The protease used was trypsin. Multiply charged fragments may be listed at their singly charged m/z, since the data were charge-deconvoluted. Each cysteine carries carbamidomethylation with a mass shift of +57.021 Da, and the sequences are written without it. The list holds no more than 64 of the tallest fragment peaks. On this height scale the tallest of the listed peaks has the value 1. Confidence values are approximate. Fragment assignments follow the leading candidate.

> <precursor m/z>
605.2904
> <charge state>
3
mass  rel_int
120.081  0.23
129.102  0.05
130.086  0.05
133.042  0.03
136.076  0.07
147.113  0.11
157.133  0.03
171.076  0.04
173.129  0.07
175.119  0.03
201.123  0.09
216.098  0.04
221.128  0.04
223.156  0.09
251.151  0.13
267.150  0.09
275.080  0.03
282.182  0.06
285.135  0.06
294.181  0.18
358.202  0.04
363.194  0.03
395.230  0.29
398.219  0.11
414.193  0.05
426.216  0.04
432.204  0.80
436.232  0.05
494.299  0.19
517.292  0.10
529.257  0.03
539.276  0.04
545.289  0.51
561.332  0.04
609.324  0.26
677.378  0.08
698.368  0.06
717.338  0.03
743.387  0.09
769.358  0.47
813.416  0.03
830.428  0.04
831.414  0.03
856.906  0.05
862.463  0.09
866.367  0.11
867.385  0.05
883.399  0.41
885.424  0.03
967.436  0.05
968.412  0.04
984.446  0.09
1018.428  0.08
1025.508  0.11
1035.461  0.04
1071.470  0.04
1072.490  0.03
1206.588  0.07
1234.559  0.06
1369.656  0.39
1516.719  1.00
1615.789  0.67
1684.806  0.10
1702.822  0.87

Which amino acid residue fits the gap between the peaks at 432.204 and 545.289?
The step is 113.085; leucine or isoleucine (L/I) has residue mass 113.084 and matches it.

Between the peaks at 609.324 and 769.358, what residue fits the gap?
For a gap of 160.034, the match is cysteine (C) with carbamidomethylation, with residue mass 160.031.

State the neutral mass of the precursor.
Subtract 1.00728 from the m/z and multiply the result by 3: 1812.849 Da.

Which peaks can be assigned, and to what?
147.11 y1 +K; 294.18 y2 +F; 395.23 y3 +T; 494.30 y4 +V; 609.32 y5 +D; 769.36 y6 +C; 883.40 y7 +N; 984.45 y8 +T; 1071.47 y9 +S; 432.20 b3 +FFH; 545.29 b4 +I; 743.39 b6 +PT; 830.43 b7 +S; 129.10 y1-H2O; 130.09 y1-NH3; 866.37 y7-NH3; 414.19 b3-H2O; 363.19 b6-H2O²⁺; 267.15 a2; 517.29 a4; 173.13 int VT-CO; 201.12 int VT; 216.10 int TN; 223.16 int HI-CO; 251.15 int HI; 275.08 int NC; 285.14 int FH; 398.22 int FHI; 120.08 imm F; 133.04 imm C(cam)

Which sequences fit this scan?
- FFHIPTSTNCDVTFK 99%

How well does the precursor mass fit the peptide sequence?
The error is -0.6 ppm relative to the theoretical m/z of 605.2908.

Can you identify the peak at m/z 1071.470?
You are looking at y9 at m/z 1071.470, which corresponds to the last 9 residues (STNCDVTFK), charge 1+.

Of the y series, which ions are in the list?
y1, y2, y3, y4, y5, y6, y7, y8 and y9.

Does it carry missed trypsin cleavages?
Missed cleavages: none.